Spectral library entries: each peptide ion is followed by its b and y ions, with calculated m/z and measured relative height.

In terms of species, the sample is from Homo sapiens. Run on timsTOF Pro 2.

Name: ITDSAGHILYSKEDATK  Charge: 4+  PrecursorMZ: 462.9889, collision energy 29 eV
1167.626 Th / 25 = y10
1054.542 Th / 27 = y9
941.457 Th / 41 = y8
908.484 Th / 10 = b9
817.905 Th / 44 = y15(2+)
778.394 Th / 43 = y7
760.391 Th / 100 = y14(2+)
716.875 Th / 44 = y13(2+)
691.362 Th / 49 = y6
681.357 Th / 87 = y12(2+)
563.267 Th / 42 = y5
545.257 Th / 10 = b6
454.745 Th / 67 = b9(2+)
434.225 Th / 59 = y4
319.198 Th / 54 = y3

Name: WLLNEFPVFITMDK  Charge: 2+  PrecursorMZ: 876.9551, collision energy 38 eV
1566.824 Th / 60 = y13
1453.740 Th / 81 = y12
1360.730 Th / 10 = b11
1340.656 Th / 26 = y11
1226.613 Th / 77 = y10
1097.570 Th / 65 = y9
999.530 Th / 21 = b8
950.502 Th / 100 = y8
803.409 Th / 61 = b6
754.380 Th / 14 = y6
656.340 Th / 53 = b5
607.312 Th / 40 = y5
527.298 Th / 64 = b4
494.228 Th / 45 = y4
413.255 Th / 62 = b3
393.180 Th / 11 = y3
300.171 Th / 55 = b2
262.140 Th / 63 = y2

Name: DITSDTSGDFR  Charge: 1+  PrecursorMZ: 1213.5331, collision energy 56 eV
1098.506 Th / 18 = y10
985.422 Th / 42 = y9
892.353 Th / 42 = b9
797.342 Th / 40 = y7
720.305 Th / 35 = b7
682.315 Th / 46 = y6
633.273 Th / 38 = b6
581.268 Th / 41 = y5
494.236 Th / 37 = y4
322.187 Th / 100 = y2

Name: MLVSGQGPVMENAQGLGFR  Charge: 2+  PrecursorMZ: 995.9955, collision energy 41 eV
1560.759 Th / 48 = y15
1375.679 Th / 31 = y13
1318.657 Th / 32 = y12
1314.618 Th / 45 = b13
1243.581 Th / 33 = b12
1129.538 Th / 36 = b11
1122.536 Th / 13 = y10
1000.495 Th / 99 = b10
991.496 Th / 63 = y9
869.455 Th / 100 = b9
862.453 Th / 55 = y8
748.410 Th / 61 = y7
677.373 Th / 61 = y6
673.334 Th / 81 = b7
616.312 Th / 71 = b6
549.314 Th / 31 = y5
488.254 Th / 92 = b5
431.232 Th / 59 = b4
379.209 Th / 68 = y3
322.187 Th / 81 = y2
245.132 Th / 31 = b2

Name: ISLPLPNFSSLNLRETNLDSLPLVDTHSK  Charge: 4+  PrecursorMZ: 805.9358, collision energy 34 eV
1349.196 Th / 68 = y24(2+)
1170.114 Th / 100 = y21(2+)
1163.126 Th / 22 = b21(2+)
1106.584 Th / 66 = b20(2+)
1009.568 Th / 57 = y9
969.540 Th / 67 = b9
896.484 Th / 79 = y8
891.991 Th / 29 = b16(2+)
799.431 Th / 24 = y7
587.278 Th / 72 = y5
524.344 Th / 61 = b5
505.287 Th / 78 = y9(2+)
472.251 Th / 52 = y4
448.745 Th / 73 = y8(2+)
400.219 Th / 32 = y7(2+)
314.207 Th / 77 = b3
201.123 Th / 78 = b2

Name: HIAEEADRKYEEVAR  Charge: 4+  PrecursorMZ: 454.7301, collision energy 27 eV
821.397 Th / 24 = b14(2+)
783.381 Th / 68 = y13(2+)
766.373 Th / 69 = y6
766.337 Th / 22 = b7
747.863 Th / 51 = y12(2+)
683.341 Th / 58 = y11(2+)
651.310 Th / 45 = b6
618.820 Th / 40 = y10(2+)
607.302 Th / 32 = b10(2+)
603.310 Th / 9 = y5
583.302 Th / 32 = y9(2+)
580.273 Th / 42 = b5
525.788 Th / 100 = y8(2+)
525.770 Th / 44 = b9(2+)
474.267 Th / 24 = y4
461.723 Th / 70 = b8(2+)
451.230 Th / 36 = b4
345.224 Th / 88 = y3
322.187 Th / 61 = b3
302.158 Th / 45 = y5(2+)
251.150 Th / 53 = b2
246.156 Th / 38 = y2

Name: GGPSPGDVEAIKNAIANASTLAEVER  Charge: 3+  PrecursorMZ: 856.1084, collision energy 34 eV
1406.727 Th / 46 = b15
1293.643 Th / 21 = b14
1273.675 Th / 51 = y12
1226.638 Th / 89 = y24(2+)
1178.111 Th / 100 = y23(2+)
1160.591 Th / 46 = y11
1134.595 Th / 76 = y22(2+)
1132.082 Th / 72 = b24(2+)
1089.553 Th / 74 = y10
1086.069 Th / 86 = y21(2+)
1057.558 Th / 45 = y20(2+)
982.508 Th / 11 = b21(2+)
980.468 Th / 23 = b11
975.511 Th / 33 = y9
925.966 Th / 44 = b20(2+)
904.473 Th / 70 = y8
885.989 Th / 90 = y17(2+)
875.442 Th / 82 = b19(2+)
850.471 Th / 85 = y16(2+)
831.926 Th / 97 = b18(2+)
817.441 Th / 29 = y7
796.407 Th / 69 = b17(2+)
796.347 Th / 34 = b9
793.928 Th / 58 = y15(2+)
739.386 Th / 99 = b16(2+)
729.881 Th / 48 = y14(2+)
716.394 Th / 63 = y6
703.867 Th / 60 = b15(2+)
667.305 Th / 76 = b8
647.325 Th / 61 = b14(2+)
637.341 Th / 31 = y12(2+)
611.807 Th / 55 = b13(2+)
603.310 Th / 45 = y5
580.799 Th / 82 = y11(2+)
568.236 Th / 71 = b7
532.273 Th / 71 = y4
453.209 Th / 58 = b6
403.230 Th / 73 = y3
299.135 Th / 53 = b4

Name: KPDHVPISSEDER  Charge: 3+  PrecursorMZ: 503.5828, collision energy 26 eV
1031.500 Th / 5 = y9
961.510 Th / 10 = b9
932.432 Th / 16 = y8
835.379 Th / 16 = y7
787.446 Th / 9 = b7
722.295 Th / 100 = y6
690.823 Th / 8 = y12(2+)
642.297 Th / 10 = y11(2+)
635.263 Th / 20 = y5
603.293 Th / 9 = b11(2+)
584.783 Th / 14 = y10(2+)
577.309 Th / 37 = b5
548.231 Th / 14 = y4
545.780 Th / 10 = b10(2+)
516.254 Th / 8 = y9(2+)
478.241 Th / 12 = b4
466.720 Th / 17 = y8(2+)
437.743 Th / 10 = b8(2+)
419.188 Th / 4 = y3
394.227 Th / 22 = b7(2+)
361.651 Th / 7 = y6(2+)
337.685 Th / 22 = b6(2+)
304.162 Th / 9 = y2
289.158 Th / 13 = b5(2+)

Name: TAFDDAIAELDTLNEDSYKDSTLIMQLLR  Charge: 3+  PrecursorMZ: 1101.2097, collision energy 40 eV
1376.658 Th / 8 = b13
1341.189 Th / 39 = y23(2+)
1284.647 Th / 75 = y22(2+)
1249.128 Th / 100 = y21(2+)
1208.537 Th / 36 = b22(2+)
1189.661 Th / 7 = y10
1184.607 Th / 7 = y20(2+)
1162.526 Th / 36 = b11
1128.065 Th / 43 = y19(2+)
1074.634 Th / 16 = y9
1056.984 Th / 55 = b19(2+)
1047.499 Th / 49 = b10
987.602 Th / 16 = y8
963.485 Th / 23 = y16(2+)
934.415 Th / 23 = b9
906.464 Th / 26 = y15(2+)
886.554 Th / 36 = y7
841.943 Th / 47 = y14(2+)
805.373 Th / 49 = b8
773.470 Th / 41 = y6
734.336 Th / 70 = b7
660.386 Th / 31 = y5
659.382 Th / 33 = y11(2+)
621.251 Th / 43 = b6
550.214 Th / 29 = b5
529.346 Th / 38 = y4
435.187 Th / 34 = b4
401.287 Th / 29 = y3
320.160 Th / 38 = b3

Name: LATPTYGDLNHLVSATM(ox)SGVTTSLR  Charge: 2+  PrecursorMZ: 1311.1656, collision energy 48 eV
1553.796 Th / 49 = b15
932.472 Th / 30 = b9
820.452 Th / 14 = y8
819.388 Th / 58 = b8
375.235 Th / 100 = y3

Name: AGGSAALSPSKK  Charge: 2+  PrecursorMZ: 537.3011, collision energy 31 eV
1002.558 Th / 11 = y11
945.536 Th / 13 = y10
927.489 Th / 6 = b11
888.515 Th / 16 = y9
801.483 Th / 75 = y8
799.394 Th / 4 = b10
730.446 Th / 97 = y7
659.409 Th / 100 = y6
615.310 Th / 2 = b8
546.325 Th / 66 = y5
528.278 Th / 16 = b7
459.293 Th / 42 = y4
415.194 Th / 10 = b6
362.240 Th / 9 = y3
344.156 Th / 17 = b5
275.208 Th / 4 = y2
273.119 Th / 20 = b4